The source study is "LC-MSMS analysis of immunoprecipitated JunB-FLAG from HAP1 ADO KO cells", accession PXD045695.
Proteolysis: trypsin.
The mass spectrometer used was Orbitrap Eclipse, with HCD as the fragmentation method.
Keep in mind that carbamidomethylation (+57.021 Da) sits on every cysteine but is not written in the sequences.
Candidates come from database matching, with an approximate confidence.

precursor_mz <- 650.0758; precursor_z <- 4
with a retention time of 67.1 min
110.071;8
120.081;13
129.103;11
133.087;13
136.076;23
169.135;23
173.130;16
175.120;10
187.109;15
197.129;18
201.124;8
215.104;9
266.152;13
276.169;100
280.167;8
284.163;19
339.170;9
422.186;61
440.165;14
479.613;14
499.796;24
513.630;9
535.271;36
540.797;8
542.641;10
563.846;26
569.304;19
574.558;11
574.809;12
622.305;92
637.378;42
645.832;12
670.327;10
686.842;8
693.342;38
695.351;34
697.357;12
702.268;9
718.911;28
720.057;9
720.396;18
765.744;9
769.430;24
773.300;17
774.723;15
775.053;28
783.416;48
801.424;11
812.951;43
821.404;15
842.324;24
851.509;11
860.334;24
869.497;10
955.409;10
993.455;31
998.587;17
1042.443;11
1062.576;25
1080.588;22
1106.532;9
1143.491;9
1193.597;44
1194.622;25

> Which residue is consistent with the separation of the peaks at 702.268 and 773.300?
The gap amounts to 71.032; the matching residue is alanine (A) at residue mass 71.037.

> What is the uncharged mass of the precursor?
Multiplying (m/z − 1.00728) by 4 gives a neutral mass of 2596.274 Da.

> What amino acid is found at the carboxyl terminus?
R, that is, arginine.

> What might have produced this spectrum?
[Acetyl]-MEHFDASLSTYFKALLGPRDTR 99%

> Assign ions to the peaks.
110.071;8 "imm H"
120.081;13 "imm F"
129.103;11 "none"
133.087;13 "none"
136.076;23 "imm Y"
169.135;23 "none"
173.130;16 "int(SL-CO)"
175.120;10 "y1"
187.109;15 "none"
197.129;18 "none"
201.124;8 "int(SL)"
215.104;9 "none"
266.152;13 "none"
276.169;100 "y2"
280.167;8 "none"
284.163;19 "none"
339.170;9 "none"
422.186;61 "none"
440.165;14 "b3"
479.613;14 "y12+++"
499.796;24 "y9++"
513.630;9 "none"
535.271;36 "none"
540.797;8 "none"
542.641;10 "none"
563.846;26 "y10++"
569.304;19 "none"
574.558;11 "y20++++"
574.809;12 "y20++++ isotope"
622.305;92 "none"
637.378;42 "y11++"
645.832;12 "p-NH3++++"
670.327;10 "none"
686.842;8 "none"
693.342;38 "none"
695.351;34 "none"
697.357;12 "none"
702.268;9 "b5"
718.911;28 "y12++"
720.057;9 "y19+++"
720.396;18 "y19+++ isotope"
765.744;9 "y20+++"
769.430;24 "y13++"
773.300;17 "b6"
774.723;15 "b20+++"
775.053;28 "b20+++ isotope"
783.416;48 "none"
801.424;11 "none"
812.951;43 "y14++"
821.404;15 "none"
842.324;24 "b7-H2O"
851.509;11 "none"
860.334;24 "b7"
869.497;10 "y15++"
955.409;10 "b8-H2O"
993.455;31 "none"
998.587;17 "y9"
1042.443;11 "b9-H2O"
1062.576;25 "none"
1080.588;22 "none"
1106.532;9 "none"
1143.491;9 "b10-H2O"
1193.597;44 "none"
1194.622;25 "none"